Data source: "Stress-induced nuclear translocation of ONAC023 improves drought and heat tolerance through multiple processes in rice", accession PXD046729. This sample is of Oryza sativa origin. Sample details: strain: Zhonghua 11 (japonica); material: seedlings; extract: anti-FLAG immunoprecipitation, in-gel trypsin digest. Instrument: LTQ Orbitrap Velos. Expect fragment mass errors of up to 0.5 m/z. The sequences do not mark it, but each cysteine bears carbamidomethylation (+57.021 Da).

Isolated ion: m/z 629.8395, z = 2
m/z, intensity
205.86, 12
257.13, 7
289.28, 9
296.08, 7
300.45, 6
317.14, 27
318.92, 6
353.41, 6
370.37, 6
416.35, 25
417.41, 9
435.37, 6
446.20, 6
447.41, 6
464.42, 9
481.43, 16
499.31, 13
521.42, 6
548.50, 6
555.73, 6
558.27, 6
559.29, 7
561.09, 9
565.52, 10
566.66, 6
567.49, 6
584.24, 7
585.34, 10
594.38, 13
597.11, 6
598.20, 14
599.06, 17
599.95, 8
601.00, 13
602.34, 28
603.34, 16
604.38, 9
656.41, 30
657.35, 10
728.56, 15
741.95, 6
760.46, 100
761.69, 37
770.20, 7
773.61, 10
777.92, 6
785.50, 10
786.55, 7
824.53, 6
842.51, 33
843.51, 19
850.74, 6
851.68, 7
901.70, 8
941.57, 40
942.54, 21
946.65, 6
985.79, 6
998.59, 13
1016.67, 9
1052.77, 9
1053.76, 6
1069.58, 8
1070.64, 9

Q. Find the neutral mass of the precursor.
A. Neutral mass: 1257.664 Da; formula: (m/z − 1.00728) × 2.

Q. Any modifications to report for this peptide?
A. Yes, specifically acetylation on the N-terminus, oxidation on M1 and acetylation on K12.

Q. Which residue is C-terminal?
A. Lysine, K.

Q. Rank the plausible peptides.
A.
1. [+42.0106]-M[+15.9949]AGGGVAALGVK[+42.0106]K (probable, 85%)
2. [+42.0106]-M[+15.9949]AGGGVAALGVKK[+42.0106] (outside chance, 15%)

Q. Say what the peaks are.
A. {"y2": 317.14, "y3": 416.35, "y3 isotope": 417.41, "b7-H2O": 584.24, "b7": 602.34, "y7": 728.56, "y10": 941.57, "y11": 998.59, "y12": 1069.58}